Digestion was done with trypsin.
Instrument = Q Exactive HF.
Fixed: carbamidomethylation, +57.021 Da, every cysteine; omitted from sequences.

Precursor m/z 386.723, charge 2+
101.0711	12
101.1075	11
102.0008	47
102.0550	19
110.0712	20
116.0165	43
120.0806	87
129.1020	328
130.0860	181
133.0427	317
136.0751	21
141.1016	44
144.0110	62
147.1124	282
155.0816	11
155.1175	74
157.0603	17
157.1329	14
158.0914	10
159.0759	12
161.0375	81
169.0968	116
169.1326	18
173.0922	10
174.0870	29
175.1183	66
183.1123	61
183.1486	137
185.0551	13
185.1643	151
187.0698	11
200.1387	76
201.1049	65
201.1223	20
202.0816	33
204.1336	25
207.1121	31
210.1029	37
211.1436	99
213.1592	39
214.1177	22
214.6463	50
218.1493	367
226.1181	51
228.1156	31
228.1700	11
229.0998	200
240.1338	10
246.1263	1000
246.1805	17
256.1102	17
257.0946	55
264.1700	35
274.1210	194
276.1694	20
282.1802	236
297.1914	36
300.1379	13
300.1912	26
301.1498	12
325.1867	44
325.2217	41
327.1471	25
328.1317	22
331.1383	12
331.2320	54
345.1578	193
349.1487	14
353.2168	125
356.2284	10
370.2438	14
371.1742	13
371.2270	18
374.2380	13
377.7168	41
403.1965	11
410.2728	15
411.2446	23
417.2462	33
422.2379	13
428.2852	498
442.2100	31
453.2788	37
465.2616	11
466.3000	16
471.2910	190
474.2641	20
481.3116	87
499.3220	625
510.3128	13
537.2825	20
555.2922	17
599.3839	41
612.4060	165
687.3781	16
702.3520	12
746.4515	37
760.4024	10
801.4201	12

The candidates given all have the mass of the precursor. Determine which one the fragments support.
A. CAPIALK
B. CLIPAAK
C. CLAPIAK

Result: C, CLAPIAK. b and y ion matches: 4 for A, 6 for B and 11 for C.

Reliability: near certain
Fragment annotation:
a2: 246.1263
y5: 499.3220
y4: 428.2852
y2: 218.1493
y1-H2O: 129.1020
a1: 133.0427
y1: 147.1124
LAP internal: 282.1802
b2: 274.1210
b3: 345.1578
y1-NH3: 130.0860
y6: 612.4060
PI-CO internal: 183.1486
APIA internal: 353.2168
AP internal: 169.0968
PI internal: 211.1436
y2-H2O: 200.1387
y3: 331.2320
y4^2: 214.6463
AP-CO internal: 141.1016
precursor-H2O^2: 377.7168
b4: 442.2100
b3-H2O: 327.1471
b5-H2O: 537.2825
y2-NH3: 201.1223
b2-H2O: 256.1102
b5: 555.2922
y4-H2O: 410.2728
imm. K: 101.1075